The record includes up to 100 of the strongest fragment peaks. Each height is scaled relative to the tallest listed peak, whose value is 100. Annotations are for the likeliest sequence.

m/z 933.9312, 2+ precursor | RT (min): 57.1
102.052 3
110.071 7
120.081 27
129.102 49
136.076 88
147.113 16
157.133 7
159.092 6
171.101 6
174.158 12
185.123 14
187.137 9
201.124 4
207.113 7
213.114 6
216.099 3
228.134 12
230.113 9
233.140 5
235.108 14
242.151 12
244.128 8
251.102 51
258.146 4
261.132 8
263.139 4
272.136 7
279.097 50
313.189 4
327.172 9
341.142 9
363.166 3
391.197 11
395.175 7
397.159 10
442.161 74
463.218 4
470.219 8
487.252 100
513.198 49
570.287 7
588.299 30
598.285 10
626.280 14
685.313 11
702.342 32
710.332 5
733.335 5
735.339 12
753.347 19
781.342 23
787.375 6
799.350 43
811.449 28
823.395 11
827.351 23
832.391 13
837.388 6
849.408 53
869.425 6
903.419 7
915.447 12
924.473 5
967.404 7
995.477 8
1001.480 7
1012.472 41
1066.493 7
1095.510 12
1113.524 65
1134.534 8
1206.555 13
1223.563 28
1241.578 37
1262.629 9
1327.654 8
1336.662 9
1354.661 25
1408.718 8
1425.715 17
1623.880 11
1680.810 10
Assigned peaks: no ion series assigned
Interpretation: no reliable match
Precursor neutral mass: 1865.848 Da

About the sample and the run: The peptides result from digestion with trypsin.